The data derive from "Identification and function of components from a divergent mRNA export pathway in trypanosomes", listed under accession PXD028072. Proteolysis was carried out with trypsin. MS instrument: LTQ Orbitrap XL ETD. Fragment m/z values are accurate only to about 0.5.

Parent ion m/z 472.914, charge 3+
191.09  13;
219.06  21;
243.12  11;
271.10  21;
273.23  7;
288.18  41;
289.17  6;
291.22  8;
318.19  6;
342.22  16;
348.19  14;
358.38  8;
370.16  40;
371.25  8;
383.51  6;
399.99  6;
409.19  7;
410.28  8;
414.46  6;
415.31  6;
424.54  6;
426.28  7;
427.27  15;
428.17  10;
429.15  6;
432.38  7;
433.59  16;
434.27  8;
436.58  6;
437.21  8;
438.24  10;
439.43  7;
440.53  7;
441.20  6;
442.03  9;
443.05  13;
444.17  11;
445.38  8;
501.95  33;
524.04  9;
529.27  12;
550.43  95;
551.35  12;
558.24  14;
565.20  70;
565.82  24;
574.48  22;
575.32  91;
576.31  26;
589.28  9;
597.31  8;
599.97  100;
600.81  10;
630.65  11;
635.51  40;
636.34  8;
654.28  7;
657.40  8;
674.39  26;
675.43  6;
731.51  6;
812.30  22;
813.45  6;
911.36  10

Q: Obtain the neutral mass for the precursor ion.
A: The value is 1415.720 Da, the product of (m/z − 1.00728) and 3.

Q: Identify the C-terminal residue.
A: It is arginine (R).

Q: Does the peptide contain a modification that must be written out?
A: No, none.

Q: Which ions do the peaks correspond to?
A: 288.18 -> y2 | 589.28 -> y5 | 433.59 -> y7++ | 501.95 -> y8++ | 550.43 -> y9++ | 599.97 -> y10++ | 635.51 -> y11++ | 219.06 -> b2 | 318.19 -> b3 | 565.20 -> b10++ | 271.10 -> y2-NH3 | 191.09 -> a2

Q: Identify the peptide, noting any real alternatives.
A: FAVPHFESVDLR
P(correct): 99%

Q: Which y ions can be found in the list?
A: y2, y5, y7, y8, y9, y10 and y11.

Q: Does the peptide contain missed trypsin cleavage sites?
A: No, none.

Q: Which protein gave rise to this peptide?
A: Uncharacterized protein (TCDM_07556, V5DAB9), residues 371 to 382.